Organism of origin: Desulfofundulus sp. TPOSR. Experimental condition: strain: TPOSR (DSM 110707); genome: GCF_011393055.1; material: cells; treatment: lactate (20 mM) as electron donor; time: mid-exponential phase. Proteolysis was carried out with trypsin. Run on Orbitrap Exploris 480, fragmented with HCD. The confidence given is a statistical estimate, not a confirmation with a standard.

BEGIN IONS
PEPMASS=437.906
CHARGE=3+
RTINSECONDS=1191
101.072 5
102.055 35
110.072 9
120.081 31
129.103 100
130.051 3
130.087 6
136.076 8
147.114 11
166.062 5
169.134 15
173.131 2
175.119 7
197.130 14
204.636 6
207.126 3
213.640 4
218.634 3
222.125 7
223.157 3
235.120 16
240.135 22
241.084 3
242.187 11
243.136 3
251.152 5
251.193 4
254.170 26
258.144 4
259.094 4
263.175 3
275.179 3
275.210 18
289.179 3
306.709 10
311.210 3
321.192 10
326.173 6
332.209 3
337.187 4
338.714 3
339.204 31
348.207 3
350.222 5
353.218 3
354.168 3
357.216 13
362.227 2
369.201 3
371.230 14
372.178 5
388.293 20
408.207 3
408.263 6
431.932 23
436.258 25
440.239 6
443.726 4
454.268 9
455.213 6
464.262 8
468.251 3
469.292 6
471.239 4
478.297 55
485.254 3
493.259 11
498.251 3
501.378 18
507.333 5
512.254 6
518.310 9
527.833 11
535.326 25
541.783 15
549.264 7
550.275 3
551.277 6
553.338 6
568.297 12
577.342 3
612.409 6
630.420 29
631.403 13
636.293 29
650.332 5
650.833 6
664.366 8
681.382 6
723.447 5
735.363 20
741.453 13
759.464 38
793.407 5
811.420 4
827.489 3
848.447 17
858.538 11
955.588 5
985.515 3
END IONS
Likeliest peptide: TKPHLVSGWMR
Confidence in the match: 90%
PTMs: none
Monoisotopic mass: 1310.6918 Da
Explained intensity: 13%
Cleavages seen: 7 of 10
Cleavage: one end was not made by the enzyme
Interpreted peaks:
175.119  y1
549.264  y4
636.293  y5
735.363  y6
848.447  y7
985.515  y8
493.259  y8(2+)
541.783  y9(2+)
464.262  b4
577.342  b5
289.179  b5(2+)
338.714  b6(2+)
110.072  imm. H